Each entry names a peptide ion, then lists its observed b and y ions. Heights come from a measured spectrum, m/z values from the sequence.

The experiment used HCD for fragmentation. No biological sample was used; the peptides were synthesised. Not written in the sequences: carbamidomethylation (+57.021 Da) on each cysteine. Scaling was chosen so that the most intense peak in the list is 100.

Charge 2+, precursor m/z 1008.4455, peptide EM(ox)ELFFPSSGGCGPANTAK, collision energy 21
[147.113,2] y1
[218.150,2] y2
[277.085,3] b2
[319.198,2] y3
[406.128,4] b3
[433.241,2] y4
[519.212,9] b4
[601.330,3] y6
[602.275,5] y13(2+)
[658.352,3] y7
[666.280,18] b5
[675.809,5] y14(2+)
[749.343,7] y15(2+)
[813.349,32] b6
[818.383,1] y8
[870.406,4] y17(2+)
[875.404,4] y9
[932.425,7] y10
[1019.457,4] y11
[1084.466,2] b9
[1106.490,4] y12
[1203.542,100] y13
[1350.611,36] y14
[1358.539,1] b12
[1497.679,15] y15
[1610.763,2] y16
[1739.806,2] y17

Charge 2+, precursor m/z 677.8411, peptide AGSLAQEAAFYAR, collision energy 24
[129.066,2] b2
[175.119,10] y1
[216.098,19] b3
[246.156,17] y2
[329.182,21] b4
[400.219,37] b5
[409.219,31] y3
[478.235,6] y8(2+)
[513.754,5] y9(2+)
[528.278,16] b6
[556.288,37] y4
[570.296,8] y10(2+)
[613.812,8] y11(2+)
[627.325,44] y5
[642.323,3] y12(2+)
[657.320,17] b7
[698.362,66] y6
[728.357,12] b8
[799.394,11] b9
[827.405,69] y7
[946.463,7] b10
[955.463,100] y8
[1026.500,73] y9
[1109.526,5] b11
[1139.584,4] y10
[1180.563,2] b12

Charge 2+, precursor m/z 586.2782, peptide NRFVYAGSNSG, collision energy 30
[163.071,49] y2
[271.151,18] b2
[277.114,15] y3
[364.146,6] y4
[376.198,7] b6(2+)
[404.709,7] b7(2+)
[418.220,16] b3
[421.168,5] y5
[448.225,3] b8(2+)
[492.205,8] y6
[517.288,88] b4
[548.762,27] b10(2+)
[655.268,8] y7
[680.352,100] b5
[751.389,99] b6
[808.410,72] b7
[895.442,77] b8
[1009.485,52] b9

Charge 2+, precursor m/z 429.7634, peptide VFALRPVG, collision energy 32
[247.144,11] b2
[272.160,10] y3
[318.181,1] b3
[428.262,5] y4
[541.346,19] y5
[612.383,100] y6
[759.451,40] y7

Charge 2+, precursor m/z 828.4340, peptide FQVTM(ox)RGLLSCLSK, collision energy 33
[147.113,52] y1
[234.145,100] y2
[276.134,91] b2
[347.229,31] y3
[475.250,13] b8(2+)
[507.260,25] y4
[594.292,42] y5
[707.376,17] y6
[755.381,10] b13(2+)
[779.387,13] b6
[877.481,13] y8
[949.492,13] b8
[1062.576,16] b9
[1149.609,19] b10
[1281.665,14] y11
[1309.639,16] b11
[1380.734,11] y12
[1422.723,13] b12

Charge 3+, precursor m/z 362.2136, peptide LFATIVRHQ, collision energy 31
[147.076,22] y1
[261.160,7] b2
[270.156,5] y4(2+)
[284.135,18] y2
[326.698,23] y5(2+)
[377.222,29] y6(2+)
[412.741,20] y7(2+)
[440.236,28] y3
[486.275,4] y8(2+)
[539.305,100] y4
[652.389,64] y5
[753.437,66] y6
[824.474,21] y7

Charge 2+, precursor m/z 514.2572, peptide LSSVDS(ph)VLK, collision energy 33
[147.113,63] y1
[201.123,53] b2
[260.197,100] y2
[359.265,11] y3
[526.264,6] y4
[641.291,17] y5
[740.359,14] y6
[827.391,64] y7
[914.423,65] y8

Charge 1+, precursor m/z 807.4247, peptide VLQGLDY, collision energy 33
[182.081,19] y1
[213.160,80] b2
[297.108,67] y2
[341.218,56] b3
[398.240,100] b4
[511.324,10] b5
[595.272,23] y5
[626.351,20] b6

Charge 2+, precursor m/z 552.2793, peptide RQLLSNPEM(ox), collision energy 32
[166.053,47] y1
[256.171,2] b4(2+)
[285.167,2] b2
[295.096,4] y2
[356.709,1] b6(2+)
[392.149,40] y3
[398.251,6] b3
[405.235,1] b7(2+)
[506.192,2] y4
[511.335,13] b4
[598.367,9] b5
[712.410,100] b6
[809.463,1] b7
[938.505,35] b8

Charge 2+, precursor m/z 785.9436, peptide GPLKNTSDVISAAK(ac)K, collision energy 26
[147.113,6] y1
[155.081,18] b2
[268.166,30] b3
[317.218,23] y2
[388.255,12] y3
[396.261,21] b4
[459.293,13] y4
[510.303,17] b5
[546.325,34] y5
[611.351,11] b6
[652.364,72] y12(2+)
[659.409,17] y6
[708.906,13] y13(2+)
[712.891,5] b14(2+)
[757.433,5] y14(2+)
[758.477,17] y7
[813.410,11] b8
[873.504,13] y8
[912.479,12] b9
[960.536,29] y9
[1025.563,27] b10
[1061.584,32] y10
[1112.595,6] b11
[1175.627,100] y11
[1183.632,15] b12
[1254.669,20] b13
[1303.722,18] y12
[1416.806,7] y13
[1424.774,12] b14

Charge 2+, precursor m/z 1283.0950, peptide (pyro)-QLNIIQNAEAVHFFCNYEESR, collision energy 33
[175.119,9] y1
[225.123,8] b2
[262.151,22] y2
[339.166,100] b3
[391.194,11] y3
[452.250,98] b4
[520.236,8] y4
[565.334,41] b5
[683.299,7] y5
[693.393,5] b6
[694.788,4] y10(2+)
[797.342,10] y6
[807.436,7] b7
[844.362,1] y13(2+)
[878.473,22] b8
[879.881,2] y14(2+)
[936.902,2] y15(2+)
[957.373,15] y7
[1007.516,4] b9
[1078.553,3] b10
[1104.442,26] y8
[1251.510,28] y9
[1314.680,6] b12
[1388.569,37] y10
[1461.749,4] b13
[1487.637,9] y11
[1558.674,11] y12
[1687.717,5] y13
[1758.754,4] y14
[1872.797,3] y15

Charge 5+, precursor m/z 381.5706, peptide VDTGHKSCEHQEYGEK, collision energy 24
[147.113,33] y1
[167.092,3] y3(2+)
[215.103,11] b2
[248.624,2] y4(2+)
[276.155,6] y2
[333.177,61] y3
[377.174,8] y6(2+)
[384.501,6] b10(3+)
[427.188,8] b11(3+)
[465.538,10] y11(3+)
[470.202,24] b12(3+)
[496.240,35] y4
[510.231,2] b5
[511.225,23] y12(3+)
[524.556,23] b13(3+)
[530.232,100] y13(3+)
[563.914,22] y14(3+)
[576.249,17] b10(2+)
[590.240,8] y9(2+)
[625.283,14] y5
[633.756,14] y10(2+)
[640.278,8] b11(2+)
[697.804,24] y11(2+)
[704.799,8] b12(2+)
[753.341,6] y6

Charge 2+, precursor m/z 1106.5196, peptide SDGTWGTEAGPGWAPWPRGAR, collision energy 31
[175.119,7] y1
[303.178,3] y3
[361.135,2] b4
[556.331,3] y5
[625.831,2] y11(2+)
[654.341,4] y12(2+)
[689.860,17] y13(2+)
[754.381,3] y14(2+)
[833.416,3] y16(2+)
[839.464,3] y7
[905.364,1] b9
[910.501,2] y8
[926.456,4] y17(2+)
[976.979,1] y18(2+)
[1005.490,100] y19(2+)
[1250.654,1] y11
[1373.576,1] b14
[1378.713,1] y13

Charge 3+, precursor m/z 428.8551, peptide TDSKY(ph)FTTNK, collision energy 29
[147.113,21] y1
[217.082,26] b2
[232.129,1] y4(2+)
[261.156,26] y2
[338.123,1] b5(2+)
[362.203,27] y3
[463.251,31] y4
[491.226,24] y7(2+)
[534.742,100] y8(2+)
[592.255,60] y9(2+)
[610.320,17] y5
[675.239,6] b5
[822.307,6] b6
[853.349,38] y6
[923.355,8] b7
[981.444,3] y7